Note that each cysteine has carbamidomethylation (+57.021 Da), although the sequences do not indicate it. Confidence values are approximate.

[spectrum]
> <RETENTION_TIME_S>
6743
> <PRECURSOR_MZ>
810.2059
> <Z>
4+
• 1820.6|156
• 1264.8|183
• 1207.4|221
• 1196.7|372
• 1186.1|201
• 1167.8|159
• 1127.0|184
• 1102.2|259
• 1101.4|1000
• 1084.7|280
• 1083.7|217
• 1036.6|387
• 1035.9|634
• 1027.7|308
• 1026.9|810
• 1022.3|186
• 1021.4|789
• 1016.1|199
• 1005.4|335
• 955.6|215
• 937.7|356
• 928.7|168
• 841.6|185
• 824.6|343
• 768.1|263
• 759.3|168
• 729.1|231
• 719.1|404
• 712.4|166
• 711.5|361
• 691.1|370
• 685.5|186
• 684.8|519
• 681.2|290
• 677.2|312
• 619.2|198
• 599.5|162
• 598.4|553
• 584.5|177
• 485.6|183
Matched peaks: 598.4: y5; 711.5: y6 +L; 824.6: y7 +I; 937.7: y8 +L; 1167.8: y10 +MV; 584.5: y10^2; 1021.4: y18^2; 681.2: y18^3; 719.1: y19^3 +L; 841.6: b8; 1083.7: b10 +LE; 1196.7: b11 +L; 928.7: b17^2; 1035.9: b19^2 +IT; 691.1: b19^3; 1101.4: b20^2 +M; 1207.4: b22^2 +VL; 955.6: b26^3; 599.5: y5 13C; 712.4: y6 13C
Candidate peptides:
#1 RVAEGTQVLELPFKGDDITMVLILPKPEK via the M+1 peak (confidence 90%)
Mods: none; Formula: C147H246N36O43S; Monoisotopic mass: 3235.7890 Da; Matched intensity: 56%; Cleavages seen: 11 of 28; Species: Homo sapiens; Order not shown by the fragments: R1-V8, L9-E10, P12-D17, I18-T19, P25-K26, P27-K29

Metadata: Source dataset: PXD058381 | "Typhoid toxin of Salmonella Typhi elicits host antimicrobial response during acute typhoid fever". The sample is from Homo sapiens. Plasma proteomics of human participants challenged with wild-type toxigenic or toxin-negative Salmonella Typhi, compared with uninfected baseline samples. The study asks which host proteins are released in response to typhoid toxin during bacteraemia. Experimental condition: material: blood plasma, immunodepleted of 14 abundant proteins. Proteins were subjected to digestion with trypsin. Acquisition: CID on LTQ Orbitrap Elite. Fragment tolerance: 0.5 m/z.